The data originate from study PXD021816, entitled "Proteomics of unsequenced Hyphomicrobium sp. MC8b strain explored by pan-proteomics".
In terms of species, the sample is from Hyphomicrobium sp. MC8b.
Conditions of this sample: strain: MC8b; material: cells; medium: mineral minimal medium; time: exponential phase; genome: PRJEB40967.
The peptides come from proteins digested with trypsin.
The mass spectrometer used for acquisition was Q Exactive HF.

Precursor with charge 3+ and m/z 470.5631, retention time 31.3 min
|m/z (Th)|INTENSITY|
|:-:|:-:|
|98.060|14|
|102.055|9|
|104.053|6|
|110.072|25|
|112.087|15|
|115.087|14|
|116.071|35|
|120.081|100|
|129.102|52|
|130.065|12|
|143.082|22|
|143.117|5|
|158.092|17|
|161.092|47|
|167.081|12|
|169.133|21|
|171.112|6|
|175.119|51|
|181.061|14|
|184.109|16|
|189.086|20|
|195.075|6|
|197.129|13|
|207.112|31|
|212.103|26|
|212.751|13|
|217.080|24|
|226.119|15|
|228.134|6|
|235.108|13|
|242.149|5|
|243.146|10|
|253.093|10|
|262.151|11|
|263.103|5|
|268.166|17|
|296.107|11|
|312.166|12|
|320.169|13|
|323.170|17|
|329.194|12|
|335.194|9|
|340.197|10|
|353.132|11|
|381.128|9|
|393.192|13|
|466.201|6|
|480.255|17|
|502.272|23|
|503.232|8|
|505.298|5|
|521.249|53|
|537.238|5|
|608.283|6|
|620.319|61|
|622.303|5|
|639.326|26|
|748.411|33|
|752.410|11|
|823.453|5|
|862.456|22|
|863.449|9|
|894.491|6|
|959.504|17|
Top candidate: TSFDPNKVQMSR
ID confidence: fairly confident
Chemical formula: C59H96N18O20S
Matched intensity: 52%
Observed mass: 1408.667 Da
Explained peaks:
| m/z | ion |
|---|---|
| 104.05 | immonium M |
| 112.09 | immonium R-NH3 |
| 120.08 | immonium F |
| 158.09 | y1-NH3 |
| 161.09 | a2 |
| 175.12 | y1 |
| 184.11 | internal PN-CO |
| 189.09 | b2 |
| 207.11 | internal SF-CO |
| 212.10 | internal PN |
| 228.13 | internal VQ |
| 235.11 | internal SF |
| 243.15 | internal NK |
| 262.15 | y2 |
| 263.10 | internal FD |
| 340.20 | internal PNK |
| 393.19 | y3 |
| 480.26 | y8++ |
| 521.25 | y4 |
| 620.32 | y5 |
| 748.41 | y6 |
| 862.46 | y7 |
| 959.50 | y8 |